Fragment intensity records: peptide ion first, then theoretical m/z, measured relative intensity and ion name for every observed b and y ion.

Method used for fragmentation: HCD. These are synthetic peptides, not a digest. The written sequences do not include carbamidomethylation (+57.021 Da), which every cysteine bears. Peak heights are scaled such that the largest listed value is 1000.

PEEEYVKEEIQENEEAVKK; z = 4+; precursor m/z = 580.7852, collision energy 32
1133.500[154] [b9]
946.484[333] [y8]
873.889[165] [b14^2]
817.441[437] [y7]
752.346[137] [b12^2]
747.320[980] [b6]
723.360[160] [y12^2]
703.398[526] [y6]
687.825[231] [b11^2]
648.251[477] [b5]
623.796[580] [b10^2]
574.356[571] [y5]
567.253[1000] [b9^2]
537.775[125] [y9^2]
502.732[163] [b8^2]
485.188[409] [b4]
445.313[611] [y4]
409.224[225] [y7^2]
374.276[260] [y3]
356.145[409] [b3]
275.208[559] [y2]
227.103[616] [b2]
147.113[652] [y1]

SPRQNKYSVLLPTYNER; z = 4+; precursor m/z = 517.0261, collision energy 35
1173.637[19] [b10]
1060.553[31] [b9]
961.485[43] [b8]
892.452[39] [y7]
874.453[139] [b7]
779.368[1000] [y6]
711.390[242] [b6]
682.315[790] [y5]
643.864[128] [b11^2]
587.322[414] [b10^2]
583.295[311] [b5]
581.268[772] [y4]
530.780[522] [b9^2]
481.246[199] [b8^2]
469.252[65] [b4]
437.730[221] [b7^2]
418.204[406] [y3]
390.188[764] [y6^2]
356.198[116] [b6^2]
341.193[98] [b3]
291.138[21] [y4^2]
185.092[36] [b2]
175.119[548] [y1]

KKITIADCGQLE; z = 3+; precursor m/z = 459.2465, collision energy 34
1115.588[30] [b10]
987.529[31] [b9]
930.508[17] [b8]
770.477[54] [b7]
655.450[39] [b6]
614.840[13] [b11^2]
584.413[53] [b5]
558.298[111] [b10^2]
494.268[47] [b9^2]
471.329[25] [b4]
465.758[21] [b8^2]
385.742[34] [b7^2]
370.281[42] [b3]
261.145[154] [y2]
257.197[23] [b2]
148.060[1000] [y1]
129.102[403] [b2^2]

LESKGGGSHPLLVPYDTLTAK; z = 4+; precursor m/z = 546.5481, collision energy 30
1275.706[19] [b13]
1063.553[15] [b11]
908.472[242] [y8]
853.416[104] [b9]
825.928[30] [b16^2]
811.420[194] [y7]
768.414[18] [b15^2]
648.356[440] [y6]
638.356[855] [b13^2]
588.822[1000] [b12^2]
584.637[13] [b17^3]
533.329[146] [y5]
532.280[477] [b11^2]
489.945[14] [y13^3]
475.738[56] [b10^2]
458.261[11] [b4]
458.258[11] [b14^3]
454.740[529] [y8^2]
432.282[70] [y4]
427.212[79] [b9^2]
392.884[41] [b12^3]
355.189[57] [b11^3]
330.166[23] [b3]
319.198[126] [y3]
267.168[19] [y5^2]
243.134[93] [b2]
218.150[48] [y2]
147.113[64] [y1]